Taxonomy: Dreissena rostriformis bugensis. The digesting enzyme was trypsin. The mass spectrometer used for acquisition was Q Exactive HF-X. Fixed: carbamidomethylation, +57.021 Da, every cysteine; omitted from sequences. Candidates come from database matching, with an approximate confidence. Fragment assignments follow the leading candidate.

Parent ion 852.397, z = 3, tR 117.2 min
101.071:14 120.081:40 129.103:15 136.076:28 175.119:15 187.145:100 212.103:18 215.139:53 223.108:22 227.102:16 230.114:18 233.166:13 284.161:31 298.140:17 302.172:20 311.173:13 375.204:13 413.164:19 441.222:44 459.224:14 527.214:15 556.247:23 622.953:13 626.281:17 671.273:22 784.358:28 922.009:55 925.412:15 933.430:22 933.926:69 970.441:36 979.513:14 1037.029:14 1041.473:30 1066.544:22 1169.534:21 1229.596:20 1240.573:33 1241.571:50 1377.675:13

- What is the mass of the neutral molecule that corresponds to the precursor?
  With 1.00728 as the proton mass, (m/z − 1.00728) × 3 = 2554.169 Da.

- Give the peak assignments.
  y1 175.119
y3 441.222
y4 556.247
y5 671.273
y6 784.358
y7 970.441
y8 1041.473
y9 1169.534
y10 1240.573
y16²⁺ 933.430
b2 215.139
b3 302.172
b3-H2O 284.161
a2 187.145
int. PE 227.102
int. APE 298.140
int. PEAD 413.164
int. PEADN 527.214
int. PEADNV 626.281
Imm-Q 101.071
Imm-Y 136.076
y10 M+1 1241.571

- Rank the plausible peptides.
  TLSYGPAPEADNVAQAWLDDHER
P(correct): 99%

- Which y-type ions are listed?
  y1, y3, y4, y5, y6, y7, y8, y9, y10 and y16.

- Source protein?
  Aldehyde dehydrogenase domain-containing protein (DPMN_053372, A0A9D4HNS4, Dreissena polymorpha), residues 20 to 42 (not unique: other genes encoding it, 1).

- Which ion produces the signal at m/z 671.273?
  The ion at m/z 671.273 is y5, corresponding to the last 5 residues (DDHER), charge 1+.

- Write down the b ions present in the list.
  b2 and b3.